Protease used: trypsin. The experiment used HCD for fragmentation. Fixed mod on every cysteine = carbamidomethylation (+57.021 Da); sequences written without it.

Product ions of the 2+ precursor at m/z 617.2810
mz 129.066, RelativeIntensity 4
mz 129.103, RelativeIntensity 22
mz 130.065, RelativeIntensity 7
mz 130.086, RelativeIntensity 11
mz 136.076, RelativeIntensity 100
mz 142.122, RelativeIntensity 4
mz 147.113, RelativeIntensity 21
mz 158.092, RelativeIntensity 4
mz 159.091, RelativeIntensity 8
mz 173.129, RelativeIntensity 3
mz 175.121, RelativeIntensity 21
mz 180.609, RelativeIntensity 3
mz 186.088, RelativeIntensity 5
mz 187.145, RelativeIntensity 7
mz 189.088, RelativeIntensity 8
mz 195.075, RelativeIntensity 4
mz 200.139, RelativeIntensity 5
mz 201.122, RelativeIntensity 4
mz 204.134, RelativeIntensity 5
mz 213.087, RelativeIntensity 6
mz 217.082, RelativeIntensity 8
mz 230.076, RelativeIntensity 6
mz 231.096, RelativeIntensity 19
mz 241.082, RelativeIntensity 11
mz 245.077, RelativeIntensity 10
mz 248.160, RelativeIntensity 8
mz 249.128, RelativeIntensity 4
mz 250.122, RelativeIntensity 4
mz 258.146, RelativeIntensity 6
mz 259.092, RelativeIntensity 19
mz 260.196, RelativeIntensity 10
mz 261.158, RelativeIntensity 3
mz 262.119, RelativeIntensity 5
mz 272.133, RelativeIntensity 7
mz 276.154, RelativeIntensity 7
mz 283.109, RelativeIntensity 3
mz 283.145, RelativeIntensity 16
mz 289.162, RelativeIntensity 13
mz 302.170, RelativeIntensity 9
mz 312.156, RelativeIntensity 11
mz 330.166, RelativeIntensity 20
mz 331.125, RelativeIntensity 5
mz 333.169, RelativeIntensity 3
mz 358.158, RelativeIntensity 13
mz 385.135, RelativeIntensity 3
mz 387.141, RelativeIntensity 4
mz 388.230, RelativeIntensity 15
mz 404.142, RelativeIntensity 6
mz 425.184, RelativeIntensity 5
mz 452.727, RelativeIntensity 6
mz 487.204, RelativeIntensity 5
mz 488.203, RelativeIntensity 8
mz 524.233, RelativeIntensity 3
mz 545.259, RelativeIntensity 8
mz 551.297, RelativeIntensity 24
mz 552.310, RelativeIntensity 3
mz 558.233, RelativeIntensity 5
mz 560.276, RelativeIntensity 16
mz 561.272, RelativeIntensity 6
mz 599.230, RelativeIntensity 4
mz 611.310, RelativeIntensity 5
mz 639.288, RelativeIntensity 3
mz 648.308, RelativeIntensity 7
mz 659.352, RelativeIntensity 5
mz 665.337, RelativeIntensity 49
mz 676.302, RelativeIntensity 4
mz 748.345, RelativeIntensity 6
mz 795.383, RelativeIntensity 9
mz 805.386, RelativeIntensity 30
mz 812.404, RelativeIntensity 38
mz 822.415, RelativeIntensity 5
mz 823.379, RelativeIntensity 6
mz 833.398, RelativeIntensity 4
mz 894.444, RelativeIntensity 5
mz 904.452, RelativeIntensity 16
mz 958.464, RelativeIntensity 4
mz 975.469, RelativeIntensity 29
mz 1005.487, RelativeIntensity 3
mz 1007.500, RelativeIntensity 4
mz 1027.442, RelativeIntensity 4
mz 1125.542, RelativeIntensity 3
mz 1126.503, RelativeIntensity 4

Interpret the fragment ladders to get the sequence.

The precursor m/z of 617.2810 at charge 2+ translates to a neutral mass of 1232.547 Da.

Beginning at water plus a proton (19.018), read the y ions from the C-terminus:
y1 175.121: +156.103 = R
y2 289.162: +114.041 = N
y3 388.230: +99.068 = V
y4 551.297: +163.067 = Y
y5 665.337: +114.040 = N
y6 812.404: +147.067 = F
y7 975.469: +163.065 = Y
The gap from the last y ion to the whole peptide (MH+) is 258.09, which corresponds to tentatively E + E

The steps fix <gap 258.09>YFNYVNR, where a mass stands for residues that they leave open.

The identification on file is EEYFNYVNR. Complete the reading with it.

The gap of 258.09 is EE, calculated 258.085.
Its calculated mass is 1232.546 Da, and the precursor gives 1232.547.

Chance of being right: 99%
Interpreted peaks: Imm-Y = 136.076; y1-NH3 = 158.092; y1 = 175.121; a2 = 231.096; b2-H2O = 241.082; b2 = 259.092; internal-FN = 262.119; y2-NH3 = 272.133; y4^2 = 276.154; y2 = 289.162; y5^2 = 333.169; y3 = 388.230; b3-H2O = 404.142; internal-YFN = 425.184; y4 = 551.297; y5-NH3 = 648.308; y5 = 665.337; y6-NH3 = 795.383; y6 = 812.404; y7 = 975.469